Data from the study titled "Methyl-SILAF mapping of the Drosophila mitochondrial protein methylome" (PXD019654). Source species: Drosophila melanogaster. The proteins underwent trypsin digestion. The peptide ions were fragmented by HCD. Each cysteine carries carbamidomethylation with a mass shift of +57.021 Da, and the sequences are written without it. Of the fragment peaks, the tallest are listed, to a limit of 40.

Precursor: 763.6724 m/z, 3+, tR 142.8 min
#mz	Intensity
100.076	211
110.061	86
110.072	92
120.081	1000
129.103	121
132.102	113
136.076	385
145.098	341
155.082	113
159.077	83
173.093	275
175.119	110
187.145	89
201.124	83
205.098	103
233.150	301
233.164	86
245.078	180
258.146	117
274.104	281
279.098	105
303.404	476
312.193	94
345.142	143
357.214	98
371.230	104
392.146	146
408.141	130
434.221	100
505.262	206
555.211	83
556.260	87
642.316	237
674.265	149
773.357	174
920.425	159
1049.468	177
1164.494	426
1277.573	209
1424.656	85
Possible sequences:
* ATGDLYDEFIDEFMHACVR [99%]
Chemical formula: C100H145N25O33S2 | Theoretical neutral mass: 2287.9878 Da | Error: +3.3 ppm | Matched intensity: 69% | Backbone bonds with an ion: 12 of 18 | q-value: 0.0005 | Precursor neutral mass: 2287.995 Da
Annotation:
mz,ion
110.072,imm H
120.081,imm F
136.076,imm Y
145.098,a(2)
155.082,b(2)-H2O
159.077,internal TG
173.093,b(2)
175.119,y(1)
245.078,internal DE
274.104,internal TGD
279.098,internal YD
345.142,b(4)
392.146,internal DEF
408.141,internal YDE
434.221,y(3)
505.262,y(4)
555.211,internal YDEF
642.316,y(5)
773.357,y(6)
920.425,y(7)
1049.468,y(8)
1164.494,y(9)
1277.573,y(10)
1424.656,y(11)